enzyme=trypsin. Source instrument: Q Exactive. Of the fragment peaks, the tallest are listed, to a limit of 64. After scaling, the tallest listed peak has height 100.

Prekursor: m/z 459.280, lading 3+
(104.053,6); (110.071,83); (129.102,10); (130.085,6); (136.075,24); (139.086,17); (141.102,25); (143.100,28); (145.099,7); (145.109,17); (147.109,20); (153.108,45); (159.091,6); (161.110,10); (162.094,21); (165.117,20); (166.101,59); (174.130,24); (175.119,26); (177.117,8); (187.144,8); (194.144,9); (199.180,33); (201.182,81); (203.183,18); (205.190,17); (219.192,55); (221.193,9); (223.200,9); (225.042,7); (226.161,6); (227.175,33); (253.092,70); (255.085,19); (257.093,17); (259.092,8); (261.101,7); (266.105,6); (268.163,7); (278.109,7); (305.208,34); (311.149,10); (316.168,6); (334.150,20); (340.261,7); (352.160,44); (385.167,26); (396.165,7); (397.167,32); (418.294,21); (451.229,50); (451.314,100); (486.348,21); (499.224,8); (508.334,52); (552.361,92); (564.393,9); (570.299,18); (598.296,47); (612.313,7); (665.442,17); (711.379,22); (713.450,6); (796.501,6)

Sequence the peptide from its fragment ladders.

The uncharged mass of the precursor at m/z 459.280 (3+) is 1374.818 Da.

The y series goes from the C-terminus, and its starting value is water plus a proton (19.018):
y1 451.314: +432.296 = K(+304.21)
y2 552.361: +101.047 = T
y3 665.442: +113.081 = L/I
Gap between the last y ion and the whole peptide (MH+): 710.38 = a gap of unknown composition

Reading from the N-terminal end, the b series starts at a proton (1.007):
b2 253.092: +252.085 = possibly D + H (order not shown)
b3 352.160: +99.068 = V
b4 451.229: +99.069 = V
b5 598.296: +147.067 = F
b6 711.379: +113.083 = L/I
What is left from the last b ion to MH+ less water: 646.44 = a gap of unknown composition

What the steps support is <gap 252.085>VVFLLTK(+304.21); they leave the rest open. Leu and Ile weigh the same, so both are written L.

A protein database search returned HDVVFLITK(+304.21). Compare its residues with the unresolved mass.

Gap 252.085 -> HD (252.086)
Whole peptide: calculated 1374.818 Da, measured 1374.818.

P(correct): 99%
Assigned peaks:
ion	m/z
y1	451.31
y2	552.36
Imm-H	110.07
b2	253.09
b4	451.23
b5	598.30
b3	352.16
intact tag	305.21
b6	711.38
b3-H2O	334.15
a5	570.30
y3	665.44
y1^2	226.16